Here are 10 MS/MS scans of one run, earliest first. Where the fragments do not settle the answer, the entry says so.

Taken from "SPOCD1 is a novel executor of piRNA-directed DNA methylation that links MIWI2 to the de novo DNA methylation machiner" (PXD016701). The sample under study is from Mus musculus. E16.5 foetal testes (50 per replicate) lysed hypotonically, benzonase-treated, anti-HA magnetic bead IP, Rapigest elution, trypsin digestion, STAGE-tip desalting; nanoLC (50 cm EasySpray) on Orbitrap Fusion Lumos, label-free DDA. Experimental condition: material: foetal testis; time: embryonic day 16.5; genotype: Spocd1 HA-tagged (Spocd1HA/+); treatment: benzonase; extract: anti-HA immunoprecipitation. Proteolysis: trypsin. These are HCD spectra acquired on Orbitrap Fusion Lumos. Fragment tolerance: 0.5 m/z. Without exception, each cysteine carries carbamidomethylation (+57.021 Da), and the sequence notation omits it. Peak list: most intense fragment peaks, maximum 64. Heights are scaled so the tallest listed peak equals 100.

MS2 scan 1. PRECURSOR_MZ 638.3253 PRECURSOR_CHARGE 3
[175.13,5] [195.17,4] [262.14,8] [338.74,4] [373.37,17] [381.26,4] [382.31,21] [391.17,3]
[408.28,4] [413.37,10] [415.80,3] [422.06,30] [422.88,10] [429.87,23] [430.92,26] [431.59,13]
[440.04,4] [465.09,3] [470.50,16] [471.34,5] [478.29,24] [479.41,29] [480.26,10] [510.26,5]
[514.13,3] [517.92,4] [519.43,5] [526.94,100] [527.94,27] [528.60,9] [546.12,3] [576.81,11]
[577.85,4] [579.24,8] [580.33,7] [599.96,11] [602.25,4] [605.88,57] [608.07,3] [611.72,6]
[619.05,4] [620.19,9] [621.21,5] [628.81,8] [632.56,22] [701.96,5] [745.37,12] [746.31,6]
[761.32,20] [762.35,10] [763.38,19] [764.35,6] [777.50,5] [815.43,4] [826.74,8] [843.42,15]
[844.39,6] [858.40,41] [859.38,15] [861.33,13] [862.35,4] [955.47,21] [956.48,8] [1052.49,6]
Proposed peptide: KRKPS[+79.9663]PSPPPPTATESR
Reliability: highly likely
Close rivals: KRKPSPS[+79.9663]PPPPTATESR (less likely)
Same sequence; the site is what is uncertain.
Mass error: -1.4 ppm
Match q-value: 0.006
Species: Mus musculus
Marked peaks for the leading candidate: 175.13: y1 | 262.14: y2 | 338.74: b6-H3PO4 2+ | 381.26: y7 2+ | 382.31: b7-H3PO4 2+ | 391.17: y3 | 413.37: b3 | 429.87: y8 2+ | 430.92: b8-H3PO4 2+ | 478.29: y9 2+ | 479.41: b9-H3PO4 2+ | 510.26: b4 | 526.94: y10 2+ | 528.60: b9 2+ | 576.81: b10 2+ or b11-H3PO4 2+ | 605.88: p-H3PO4 3+ | 632.56: p-H2O 3+ | 701.96: y14-H3PO4 2+ | 761.32: y7 | 762.35: y7 isotope | 763.38: b7-H3PO4 | 764.35: b7-H3PO4 isotope | 777.50: b15-H3PO4 2+ | 843.42: b7-H2O | 858.40: y8 | 859.38: y8 isotope | 861.33: b7 | 862.35: b7 isotope | 955.47: y9 | 956.48: y9 isotope | 1052.49: y10

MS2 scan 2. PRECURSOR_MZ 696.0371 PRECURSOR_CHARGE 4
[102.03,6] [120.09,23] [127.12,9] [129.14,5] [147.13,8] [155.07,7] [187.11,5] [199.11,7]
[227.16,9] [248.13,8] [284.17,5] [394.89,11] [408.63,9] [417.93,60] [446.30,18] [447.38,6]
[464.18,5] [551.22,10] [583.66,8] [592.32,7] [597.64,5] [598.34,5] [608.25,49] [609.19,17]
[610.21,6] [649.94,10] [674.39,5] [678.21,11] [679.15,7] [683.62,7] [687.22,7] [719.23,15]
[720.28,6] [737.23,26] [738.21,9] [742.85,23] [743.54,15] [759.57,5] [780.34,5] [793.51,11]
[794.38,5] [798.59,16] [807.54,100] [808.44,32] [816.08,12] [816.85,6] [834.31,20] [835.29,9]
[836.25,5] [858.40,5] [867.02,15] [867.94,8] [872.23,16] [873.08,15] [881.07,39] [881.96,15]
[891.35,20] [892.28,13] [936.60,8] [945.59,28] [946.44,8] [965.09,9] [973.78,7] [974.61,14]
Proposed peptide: SCLSQGREHQDGEEFEGPEGSCER as its M+1 isotope
Reliability: almost certain
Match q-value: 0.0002
Species: Mus musculus
Marked peaks: 120.09: imm(F) | 248.13: b2 | 417.93: y7 2+ | 446.30: y8 2+ or y3-H2O | 464.18: y3 | 551.22: y4 | 592.32: b10 2+ | 608.25: y5 | 609.19: y5 isotope | 649.94: b11 2+ or b17 3+ | 678.21: b12 2+ | 719.23: y6-H2O or b19-H2O 3+ | 737.23: y6 | 738.21: y6 isotope | 742.85: b13 2+ | 807.54: b14 2+ or y21 3+ | 834.31: y7 | 835.29: y7 isotope | 881.07: b15 2+ | 891.35: y8 | 892.28: y8 isotope | 936.60: b16-H2O 2+ | 945.59: b16 2+ | 965.09: b17-H2O 2+ | 973.78: b17 2+

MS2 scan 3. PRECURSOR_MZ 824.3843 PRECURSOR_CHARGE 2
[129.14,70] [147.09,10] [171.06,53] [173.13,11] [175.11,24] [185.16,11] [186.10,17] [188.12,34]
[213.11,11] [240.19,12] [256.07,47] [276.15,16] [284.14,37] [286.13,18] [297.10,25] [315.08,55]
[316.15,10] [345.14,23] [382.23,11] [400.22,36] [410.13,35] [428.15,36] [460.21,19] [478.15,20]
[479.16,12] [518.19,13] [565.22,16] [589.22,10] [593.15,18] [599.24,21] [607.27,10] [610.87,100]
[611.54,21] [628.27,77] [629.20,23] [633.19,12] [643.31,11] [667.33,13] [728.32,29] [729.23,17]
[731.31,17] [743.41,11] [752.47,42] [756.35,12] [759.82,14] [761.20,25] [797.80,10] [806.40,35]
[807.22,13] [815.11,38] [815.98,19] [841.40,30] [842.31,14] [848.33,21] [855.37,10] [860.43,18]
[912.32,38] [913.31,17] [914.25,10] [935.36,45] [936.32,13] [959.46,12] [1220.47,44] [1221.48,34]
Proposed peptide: EGKYEQAIECYTR as its M+1 isotope
Reliability: more likely than not
Close rivals: EGKYEQ[+0.9840]AIECYTR (less likely)
The 1 Da shift has two readings: isotope or deamidation.
Species: Mus musculus
Marked peaks for the leading candidate: 175.11: y1 | 276.15: y2 | 297.10: b3-H2O | 315.08: b3 | 460.21: b4-H2O | 478.15: b4 | 589.22: b5-H2O | 599.24: y4 | 607.27: b5 | 728.32: y5 | 729.23: y5 isotope | 806.40: b7 | 807.22: b7 isotope | 815.11: p-H2O 2+ | 841.40: y6 | 842.31: y6 isotope | 912.32: y7 | 913.31: y7 isotope

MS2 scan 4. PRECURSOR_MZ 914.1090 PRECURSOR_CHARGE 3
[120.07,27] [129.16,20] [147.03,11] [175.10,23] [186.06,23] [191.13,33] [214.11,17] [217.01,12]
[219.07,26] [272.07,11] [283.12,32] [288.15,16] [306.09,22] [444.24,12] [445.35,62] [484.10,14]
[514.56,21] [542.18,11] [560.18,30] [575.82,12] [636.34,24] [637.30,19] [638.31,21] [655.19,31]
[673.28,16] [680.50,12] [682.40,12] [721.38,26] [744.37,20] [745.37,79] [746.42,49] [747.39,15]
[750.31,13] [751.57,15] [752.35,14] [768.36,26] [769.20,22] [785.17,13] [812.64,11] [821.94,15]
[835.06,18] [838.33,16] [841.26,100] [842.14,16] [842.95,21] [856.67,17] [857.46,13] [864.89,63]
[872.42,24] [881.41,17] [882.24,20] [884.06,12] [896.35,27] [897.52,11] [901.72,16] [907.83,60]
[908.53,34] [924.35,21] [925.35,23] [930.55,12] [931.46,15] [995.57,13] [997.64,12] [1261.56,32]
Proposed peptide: FASEAEDKVREECCPGKPLNVFR as its M+2 isotope
Reliability: highly likely
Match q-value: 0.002
Species: Mus musculus
Marked peaks: 120.07: imm(F) | 175.10: y1 | 191.13: a2 | 219.07: b2 | 288.15: b3-H2O | 306.09: b3 | 514.56: y9 2+ | 745.37: y6 | 746.42: y6 isotope | 750.31: b7 | 881.41: y14 2+ | 907.83: p-H2O 3+ | 924.35: b16-H2O 2+ | 930.55: y8 | 931.46: y15 2+ | 997.64: b17 2+

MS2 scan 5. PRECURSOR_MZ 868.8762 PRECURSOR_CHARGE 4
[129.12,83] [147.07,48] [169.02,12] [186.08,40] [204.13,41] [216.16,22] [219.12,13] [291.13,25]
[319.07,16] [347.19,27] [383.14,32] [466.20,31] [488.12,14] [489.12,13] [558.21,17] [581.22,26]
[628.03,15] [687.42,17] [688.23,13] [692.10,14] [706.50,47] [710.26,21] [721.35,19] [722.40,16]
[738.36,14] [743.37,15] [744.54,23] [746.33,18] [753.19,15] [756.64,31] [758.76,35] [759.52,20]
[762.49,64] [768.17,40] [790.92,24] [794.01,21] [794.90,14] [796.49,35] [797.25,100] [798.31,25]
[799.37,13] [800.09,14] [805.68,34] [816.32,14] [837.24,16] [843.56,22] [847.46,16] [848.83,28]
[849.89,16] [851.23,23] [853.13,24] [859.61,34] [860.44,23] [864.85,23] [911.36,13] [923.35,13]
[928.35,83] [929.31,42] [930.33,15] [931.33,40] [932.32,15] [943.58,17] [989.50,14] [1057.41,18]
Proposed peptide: GQEKDEEDLDSKPDTKGEDNAIEMSEDFDGK as its M+1 isotope
Reliability: almost certain
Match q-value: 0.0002
Species: Mus musculus
Marked peaks: 129.12: y1-H2O | 147.07: y1 | 169.02: b2-NH3 | 186.08: b2 | 204.13: y2 | 291.13: y5 2+ | 319.07: y3 | 466.20: y4 | 558.21: b5 | 581.22: y5 | 706.50: b19 3+ | 710.26: y6 | 768.17: b21 3+ | 794.01: b14 2+ | 797.25: y7 | 805.68: b22 3+ | 816.32: b7 | 911.36: y8-NH3 | 928.35: y8 | 929.31: y8 isotope | 931.33: b8 | 932.32: b8 isotope | 943.58: y17 2+ | 1057.41: y9

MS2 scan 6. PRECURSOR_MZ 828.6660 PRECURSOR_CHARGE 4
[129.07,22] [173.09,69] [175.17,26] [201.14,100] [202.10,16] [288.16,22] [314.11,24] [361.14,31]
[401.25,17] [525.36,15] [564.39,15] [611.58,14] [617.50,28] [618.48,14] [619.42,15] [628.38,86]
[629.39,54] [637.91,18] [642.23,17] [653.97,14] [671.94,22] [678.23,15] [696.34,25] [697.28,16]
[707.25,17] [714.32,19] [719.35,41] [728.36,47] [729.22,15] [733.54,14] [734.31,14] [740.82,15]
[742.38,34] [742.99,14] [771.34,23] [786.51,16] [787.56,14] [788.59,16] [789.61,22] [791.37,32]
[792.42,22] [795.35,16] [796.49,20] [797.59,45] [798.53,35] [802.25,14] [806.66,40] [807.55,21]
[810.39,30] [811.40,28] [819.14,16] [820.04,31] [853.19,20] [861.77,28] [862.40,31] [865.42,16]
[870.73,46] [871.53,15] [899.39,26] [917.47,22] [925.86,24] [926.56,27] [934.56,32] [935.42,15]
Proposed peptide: AEISKLEQQCQQQQQQVEGLTHSLKSER as its M+1 isotope
Reliability: almost certain
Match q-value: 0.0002
Species: Mus musculus
Marked peaks: 173.09: a2 | 175.17: y1 | 201.14: b2 | 314.11: b3 | 401.25: b4 | 564.39: y10 2+ | 642.23: b6 | 719.35: y6 | 742.38: y13 2+ | 771.34: b7 | 786.51: b13 2+ | 806.66: y14 2+ | 870.73: y15 2+ | 899.39: b8 | 934.56: y16 2+

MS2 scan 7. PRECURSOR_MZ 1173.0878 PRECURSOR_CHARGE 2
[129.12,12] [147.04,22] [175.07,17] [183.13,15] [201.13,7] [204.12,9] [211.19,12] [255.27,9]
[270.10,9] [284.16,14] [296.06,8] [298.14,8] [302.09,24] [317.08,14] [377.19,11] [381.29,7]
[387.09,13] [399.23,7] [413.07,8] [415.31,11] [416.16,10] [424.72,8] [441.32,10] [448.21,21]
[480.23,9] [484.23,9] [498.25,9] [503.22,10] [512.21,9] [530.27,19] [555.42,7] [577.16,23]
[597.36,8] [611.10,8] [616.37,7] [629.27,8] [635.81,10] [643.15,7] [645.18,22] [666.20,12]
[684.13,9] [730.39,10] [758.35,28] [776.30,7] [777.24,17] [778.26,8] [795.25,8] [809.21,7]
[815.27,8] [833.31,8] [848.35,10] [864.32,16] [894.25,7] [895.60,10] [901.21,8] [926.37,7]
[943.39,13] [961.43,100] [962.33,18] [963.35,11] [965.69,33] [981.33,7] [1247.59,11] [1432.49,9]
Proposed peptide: VSDLPLSTVGQGVEGQSLEASDR as its M+1 isotope
Reliability: almost certain
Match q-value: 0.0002
Species: Mus musculus
Marked peaks: 175.07: y1 | 284.16: b3-H2O | 302.09: b3 | 377.19: y3 | 387.09: a4 | 415.31: b4 | 448.21: y4 | 484.23: a5 | 512.21: b5 | 577.16: y5 | 597.36: a6 | 777.24: y7 | 778.26: y7 isotope | 795.25: b8-H2O | 894.25: b9-H2O | 965.69: y19 2+ | 1247.59: y12 | 1432.49: y14

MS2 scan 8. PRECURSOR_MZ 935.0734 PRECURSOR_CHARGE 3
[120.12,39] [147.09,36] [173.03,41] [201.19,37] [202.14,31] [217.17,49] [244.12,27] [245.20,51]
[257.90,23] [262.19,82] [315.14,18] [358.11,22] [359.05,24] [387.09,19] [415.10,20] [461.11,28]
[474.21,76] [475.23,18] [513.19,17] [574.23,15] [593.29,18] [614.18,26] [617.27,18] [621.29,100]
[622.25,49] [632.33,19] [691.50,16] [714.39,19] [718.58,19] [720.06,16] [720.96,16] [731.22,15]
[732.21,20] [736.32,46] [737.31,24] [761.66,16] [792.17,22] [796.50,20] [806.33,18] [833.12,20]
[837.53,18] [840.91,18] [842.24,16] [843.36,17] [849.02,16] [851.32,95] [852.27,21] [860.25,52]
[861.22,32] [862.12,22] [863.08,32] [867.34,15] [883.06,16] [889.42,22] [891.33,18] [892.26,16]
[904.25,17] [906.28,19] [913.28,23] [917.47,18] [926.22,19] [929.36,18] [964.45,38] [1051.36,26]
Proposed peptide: TVNSETPCETENEFLSLDDFPDSR as its M+1 isotope
Reliability: almost certain
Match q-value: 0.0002
Species: Mus musculus
Marked peaks: 120.12: imm(F) | 173.03: a2 | 201.19: b2 | 244.12: y2-H2O | 262.19: y2 | 315.14: b3 | 474.21: y4 | 475.23: y4 isotope | 513.19: b5-H2O | 621.29: y5 | 622.25: y5 isotope | 632.33: b6 | 736.32: y6 | 737.31: y6 isotope | 842.24: y14 2+ | 851.32: y7 | 852.27: y7 isotope | 867.34: b15-H2O 2+ | 889.42: b8 | 964.45: y8 | 1051.36: y9

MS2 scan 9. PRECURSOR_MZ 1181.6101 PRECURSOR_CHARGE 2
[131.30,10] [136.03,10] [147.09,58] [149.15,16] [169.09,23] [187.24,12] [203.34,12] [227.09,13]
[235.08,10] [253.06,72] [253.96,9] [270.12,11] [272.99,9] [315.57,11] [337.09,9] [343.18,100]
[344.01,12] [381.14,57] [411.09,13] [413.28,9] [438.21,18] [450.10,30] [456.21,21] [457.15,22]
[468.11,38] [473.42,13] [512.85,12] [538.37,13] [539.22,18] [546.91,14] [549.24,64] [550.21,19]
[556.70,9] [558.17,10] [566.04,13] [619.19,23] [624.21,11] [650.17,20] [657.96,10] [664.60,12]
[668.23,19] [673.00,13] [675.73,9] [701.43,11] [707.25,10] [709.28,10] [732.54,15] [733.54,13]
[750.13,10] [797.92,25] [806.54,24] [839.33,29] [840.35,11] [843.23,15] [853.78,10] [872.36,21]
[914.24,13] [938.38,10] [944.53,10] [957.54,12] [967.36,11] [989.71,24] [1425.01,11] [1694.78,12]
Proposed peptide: DHQSVTGNVTAFDGSILYLPVK as its M+1 isotope
Reliability: almost certain
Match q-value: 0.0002
Species: Mus musculus
Marked peaks: 136.03: imm(Y) | 147.09: y1 | 235.08: b2-H2O | 253.06: b2 | 343.18: y3 | 381.14: b3 | 438.21: y4-H2O | 450.10: b4-H2O | 456.21: y4 | 468.11: b4 | 539.22: a5 | 549.24: b5-H2O | 650.17: b6-H2O | 668.23: b6 | 707.25: b7-H2O | 732.54: y6 | 839.33: b8 | 840.35: b8 isotope | 938.38: b9 | 989.71: y9

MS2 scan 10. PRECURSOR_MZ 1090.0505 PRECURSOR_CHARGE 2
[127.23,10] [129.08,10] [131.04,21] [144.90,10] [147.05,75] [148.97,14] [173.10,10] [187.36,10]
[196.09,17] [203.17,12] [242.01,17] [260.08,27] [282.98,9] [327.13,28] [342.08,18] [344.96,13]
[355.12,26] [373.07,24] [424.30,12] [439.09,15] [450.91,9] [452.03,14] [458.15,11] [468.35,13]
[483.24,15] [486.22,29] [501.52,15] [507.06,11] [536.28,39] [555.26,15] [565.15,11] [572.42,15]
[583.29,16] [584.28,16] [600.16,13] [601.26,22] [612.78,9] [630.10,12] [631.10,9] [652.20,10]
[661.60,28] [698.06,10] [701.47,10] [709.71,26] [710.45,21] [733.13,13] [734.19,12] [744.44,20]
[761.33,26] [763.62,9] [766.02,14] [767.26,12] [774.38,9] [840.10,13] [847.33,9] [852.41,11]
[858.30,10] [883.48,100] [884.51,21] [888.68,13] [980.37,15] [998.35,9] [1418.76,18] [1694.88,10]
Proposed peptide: N[+0.9840]GSLLDCPPPEDPTIAQLLK
Reliability: almost certain
Mass error: -0.6 ppm
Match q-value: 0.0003
Species: Mus musculus
Marked peaks: 129.08: y1-H2O | 147.05: y1 | 173.10: b2 | 242.01: b3-H2O | 260.08: b3 or y2 | 355.12: b4-H2O | 373.07: b4 | 458.15: a5 | 483.24: y4-H2O | 486.22: b5 | 555.26: y5-NH3 or y10-H2O 2+ | 572.42: y5 | 583.29: b6-H2O | 601.26: b6 | 612.78: y11 2+ | 661.60: y12 2+ | 761.33: b7 | 847.33: y15 2+ | 858.30: b8 | 883.48: y8 | 884.51: y8 isotope | 1418.76: y13